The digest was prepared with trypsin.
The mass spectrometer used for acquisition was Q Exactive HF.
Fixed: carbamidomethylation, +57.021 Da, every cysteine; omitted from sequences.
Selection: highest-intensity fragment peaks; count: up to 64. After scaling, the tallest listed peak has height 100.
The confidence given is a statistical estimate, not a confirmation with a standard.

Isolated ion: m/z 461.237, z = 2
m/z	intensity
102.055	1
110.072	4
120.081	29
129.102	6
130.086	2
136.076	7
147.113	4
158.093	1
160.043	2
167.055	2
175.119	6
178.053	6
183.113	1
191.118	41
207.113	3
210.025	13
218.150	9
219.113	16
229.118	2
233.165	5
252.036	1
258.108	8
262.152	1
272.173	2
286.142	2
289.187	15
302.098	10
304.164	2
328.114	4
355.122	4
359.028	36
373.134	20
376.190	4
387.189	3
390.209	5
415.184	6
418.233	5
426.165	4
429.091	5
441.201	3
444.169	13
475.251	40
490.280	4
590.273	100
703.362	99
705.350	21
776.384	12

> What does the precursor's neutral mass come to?
Mass (neutral) 920.459 Da, computed as (m/z − 1.00728) × 2.

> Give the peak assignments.
590.273 [y6], 703.362 [y7], 191.118 [a2], 475.251 [y5], 120.081 [F immonium], 373.134 [internal DGEA], 219.113 [b2], 289.187 [y3], 302.098 [internal DGE], 218.150 [y2], 258.108 [internal GEA], 129.102 [y1-H2O], 415.184 [internal IDGE], 418.233 [y4], 147.113 [y1], 130.086 [y1-NH3], 286.142 [internal IDG], 229.118 [internal ID], 102.055 [E immonium]

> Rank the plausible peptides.
- AFIDGEAAK (prob. 0.99)

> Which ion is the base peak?
The ion at m/z 590.273 is y6, corresponding to the last 6 residues (DGEAAK), charge 1+.

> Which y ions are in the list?
y1, y2, y3, y4, y5, y6 and y7.